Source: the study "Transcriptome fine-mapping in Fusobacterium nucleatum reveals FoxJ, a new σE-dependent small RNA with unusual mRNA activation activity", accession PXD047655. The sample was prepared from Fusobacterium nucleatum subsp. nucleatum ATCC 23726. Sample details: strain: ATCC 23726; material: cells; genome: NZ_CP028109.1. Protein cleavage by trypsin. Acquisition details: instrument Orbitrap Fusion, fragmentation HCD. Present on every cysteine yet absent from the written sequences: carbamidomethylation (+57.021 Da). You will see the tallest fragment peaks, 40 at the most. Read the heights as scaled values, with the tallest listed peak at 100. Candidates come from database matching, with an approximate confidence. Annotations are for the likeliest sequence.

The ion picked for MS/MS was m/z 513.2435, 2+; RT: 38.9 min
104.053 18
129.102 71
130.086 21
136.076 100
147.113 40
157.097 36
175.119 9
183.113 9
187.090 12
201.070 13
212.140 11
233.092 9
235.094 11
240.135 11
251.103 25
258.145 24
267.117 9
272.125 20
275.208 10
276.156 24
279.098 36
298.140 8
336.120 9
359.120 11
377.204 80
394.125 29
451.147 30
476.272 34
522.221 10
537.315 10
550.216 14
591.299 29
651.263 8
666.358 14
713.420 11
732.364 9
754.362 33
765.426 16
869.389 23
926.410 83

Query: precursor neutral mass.
By the relation M = (m/z − 1.00728) × 2, M is 1024.472 Da.

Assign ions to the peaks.
147.113: y1
276.156: y2
377.204: y3
476.272: y4
591.299: y5
754.362: y6
869.389: y7
926.410: y8
157.097: b2
272.125: b3
550.216: b5
130.086: y1-NH3
258.145: y2-H2O
129.102: a2
522.221: a5
251.103: internal-DY-CO
279.098: internal-DY
336.120: internal-GDY
394.125: internal-DYD
451.147: internal-GDYD
136.076: imm. Y

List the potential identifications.
VGDYDVTEK - confident, 99%

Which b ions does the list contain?
b2, b3 and b5.

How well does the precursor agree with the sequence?
With a calculated m/z of 513.2429, the error comes to +1.1 ppm.

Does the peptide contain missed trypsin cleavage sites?
It has none.